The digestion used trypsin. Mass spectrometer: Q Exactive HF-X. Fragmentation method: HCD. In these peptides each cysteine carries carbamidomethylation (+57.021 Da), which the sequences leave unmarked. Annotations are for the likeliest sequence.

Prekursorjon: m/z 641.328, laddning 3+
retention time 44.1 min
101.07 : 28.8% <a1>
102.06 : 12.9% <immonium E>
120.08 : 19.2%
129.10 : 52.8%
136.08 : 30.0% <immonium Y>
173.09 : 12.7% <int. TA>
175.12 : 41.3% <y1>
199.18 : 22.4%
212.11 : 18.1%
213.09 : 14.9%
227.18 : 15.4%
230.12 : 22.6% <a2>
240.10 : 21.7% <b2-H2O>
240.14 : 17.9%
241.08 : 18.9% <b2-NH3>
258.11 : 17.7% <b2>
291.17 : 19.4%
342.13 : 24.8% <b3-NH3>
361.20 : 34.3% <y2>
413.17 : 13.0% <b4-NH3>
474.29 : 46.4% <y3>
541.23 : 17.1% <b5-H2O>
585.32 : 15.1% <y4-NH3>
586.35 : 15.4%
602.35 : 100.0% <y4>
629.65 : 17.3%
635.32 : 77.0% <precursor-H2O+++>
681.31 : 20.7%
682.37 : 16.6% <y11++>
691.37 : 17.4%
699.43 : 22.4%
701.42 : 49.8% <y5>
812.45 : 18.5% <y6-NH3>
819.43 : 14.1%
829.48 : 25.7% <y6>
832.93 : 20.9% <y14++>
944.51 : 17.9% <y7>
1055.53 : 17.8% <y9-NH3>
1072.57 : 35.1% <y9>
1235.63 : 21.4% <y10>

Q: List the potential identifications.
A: QETAEKYGADQVQLWR (prob. 99%)

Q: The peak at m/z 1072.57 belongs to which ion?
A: At m/z 1072.57: y9, corresponding to the last 9 residues (GADQVQLWR), charge 1+.

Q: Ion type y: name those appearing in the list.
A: y1, y2, y3, y4, y5, y6, y7, y9, y10, y11 and y14.

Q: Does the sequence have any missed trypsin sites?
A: 1 missed: after K6.